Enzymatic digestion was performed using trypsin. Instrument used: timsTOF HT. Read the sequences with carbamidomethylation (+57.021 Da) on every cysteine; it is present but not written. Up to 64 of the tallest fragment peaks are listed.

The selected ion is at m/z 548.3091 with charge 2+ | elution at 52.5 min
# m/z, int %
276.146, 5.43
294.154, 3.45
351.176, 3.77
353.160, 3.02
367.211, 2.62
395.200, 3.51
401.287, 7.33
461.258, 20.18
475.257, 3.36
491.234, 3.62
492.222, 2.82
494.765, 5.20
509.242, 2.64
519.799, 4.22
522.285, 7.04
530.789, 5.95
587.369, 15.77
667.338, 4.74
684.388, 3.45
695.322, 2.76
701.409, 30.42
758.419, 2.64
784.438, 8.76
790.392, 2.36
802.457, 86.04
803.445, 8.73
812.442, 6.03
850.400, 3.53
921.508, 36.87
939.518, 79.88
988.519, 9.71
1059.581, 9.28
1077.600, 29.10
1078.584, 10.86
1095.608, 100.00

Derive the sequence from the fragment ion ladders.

Given a precursor m/z of 548.3091 and a charge of 2+, the neutral mass equals 1094.604 Da.

The y ladder begins at 19.018 (water plus a proton) and is read from the C-terminus:
y? 401.287: +382.269 = a gap that this step does not resolve
y? 587.369: +186.082 = W
y? 701.409: +114.040 = N
y? 802.457: +101.048 = T
y? 939.518: +137.061 = H
Remainder from the last y ion to MH+: 156.09 = a gap that fits R, or G + V (order open)

We read the b series from the N-terminus, starting from a proton (1.007):
b? 294.154: +293.147 = a gap that fits H + R (order open)
b? 395.200: +101.046 = T
b? 509.242: +114.042 = N
b? 695.322: +186.080 = W
b? 921.508: +226.186 = tentatively L/I + L/I
Difference between MH+ less water and the last b ion: 156.09 = R

Result: [156.09]HTNW[226.186]R, incomplete where a mass is shown.

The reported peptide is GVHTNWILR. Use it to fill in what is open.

GV accounts for the 156.09 gap (calc. 156.090).
IL accounts for the 226.186 gap (calc. 226.168).
Whole peptide: calculated 1094.599 Da, measured 1094.604.

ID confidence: 99%
Marked peaks: 276.146 = b3-H2O, 294.154 = b3, 367.211 = a4, 395.200 = b4, 401.287 = y3, 461.258 = b8²⁺, 491.234 = b5-H2O, 492.222 = b5-NH3, 509.242 = b5, 519.799 = y8²⁺, 587.369 = y4, 684.388 = y5-NH3, 695.322 = b6, 701.409 = y5, 784.438 = y6-H2O, 790.392 = b7-H2O, 802.457 = y6, 921.508 = b8, 939.518 = y7, 1095.608 = prec